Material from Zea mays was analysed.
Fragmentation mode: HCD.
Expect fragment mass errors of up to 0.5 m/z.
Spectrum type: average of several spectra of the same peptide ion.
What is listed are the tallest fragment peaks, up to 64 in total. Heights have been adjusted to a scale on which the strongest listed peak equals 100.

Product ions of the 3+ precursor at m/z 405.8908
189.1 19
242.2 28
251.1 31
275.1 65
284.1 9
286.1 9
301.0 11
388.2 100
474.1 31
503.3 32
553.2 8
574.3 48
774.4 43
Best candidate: DAAPSSLADIKK
Confidence in the match: probable, 90%
Mods: none; Formula: C52H90N14O19; Bonds covered: 5 of 11; Order not shown by the fragments: D1-S5, S6-L7
Peak identities: 388.2 (y3), 275.1 (y2), 574.3 (y5), 774.4 (y7), 503.3 (y4)